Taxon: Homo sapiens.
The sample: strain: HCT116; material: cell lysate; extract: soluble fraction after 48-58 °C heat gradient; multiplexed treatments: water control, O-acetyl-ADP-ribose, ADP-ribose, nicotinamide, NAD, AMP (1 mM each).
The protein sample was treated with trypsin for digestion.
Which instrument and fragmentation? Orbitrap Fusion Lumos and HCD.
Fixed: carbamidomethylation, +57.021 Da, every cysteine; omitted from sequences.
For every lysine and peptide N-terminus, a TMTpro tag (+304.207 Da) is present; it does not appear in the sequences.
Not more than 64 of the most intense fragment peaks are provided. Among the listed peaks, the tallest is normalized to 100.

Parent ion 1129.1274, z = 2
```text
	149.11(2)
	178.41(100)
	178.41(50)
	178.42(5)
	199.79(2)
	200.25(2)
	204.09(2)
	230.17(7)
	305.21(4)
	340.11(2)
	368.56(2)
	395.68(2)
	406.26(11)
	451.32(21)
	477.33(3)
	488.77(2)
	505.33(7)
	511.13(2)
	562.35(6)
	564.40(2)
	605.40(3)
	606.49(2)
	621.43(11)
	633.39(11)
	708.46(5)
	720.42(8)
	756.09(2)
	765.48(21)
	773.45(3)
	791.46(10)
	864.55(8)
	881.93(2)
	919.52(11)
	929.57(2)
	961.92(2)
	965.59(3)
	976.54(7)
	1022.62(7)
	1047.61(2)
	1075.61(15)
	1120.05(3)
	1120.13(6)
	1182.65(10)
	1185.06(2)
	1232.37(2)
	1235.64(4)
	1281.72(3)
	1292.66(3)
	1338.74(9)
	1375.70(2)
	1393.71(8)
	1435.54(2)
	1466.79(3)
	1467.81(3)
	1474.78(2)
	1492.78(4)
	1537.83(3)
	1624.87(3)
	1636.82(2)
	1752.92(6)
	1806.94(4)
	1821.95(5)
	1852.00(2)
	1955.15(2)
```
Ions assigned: 451.32 is y1 +K, 564.40 is y2 +I, 621.43 is y3 +G, 708.46 is y4 +S, 765.48 is y5 +G, 864.55 is y6 +V, 965.59 is y7 +T, 1022.62 is y8 +G, 1182.65 is y9 +C, 1281.72 is y10 +V, 1338.74 is y11 +G, 1466.79 is y12 +Q, 1537.83 is y13 +A, 1624.87 is y14 +S, 1752.92 is y16 +GA, 1852.00 is y17 +V, 406.26 is b1 +T, 505.33 is b2 +V, 562.35 is b3 +G, 633.39 is b4 +A, 720.42 is b5 +S, 791.46 is b6 +A, 919.52 is b7 +Q, 976.54 is b8 +G, 1075.61 is b9 +V, 1235.64 is b10 +C, 1292.66 is b11 +G, 1393.71 is b12 +T, 1492.78 is b13 +V, 1636.82 is b15 +GS, 1806.94 is b17 +GI, 773.45 is b6-H2O, 1375.70 is b12-H2O, 477.33 is a2, 605.40 is a4, 1047.61 is a9, 1120.13 is p-H2O²⁺, 305.21 is whole tag
Ranked matches:
#1 TVGASAQGVCGTVGSGIK: near certain
Modified residues: only the fixed ones; Elemental formula: C83[13C]14H167N23[15N]4O31S; Theoretical neutral mass: 2256.2393 Da; Matched intensity: 55%; Bonds covered: 17 of 17; Protein: Desmocollin-2 (DSC2, Q02487); Location: 760-777; Observed mass: 2256.240 Da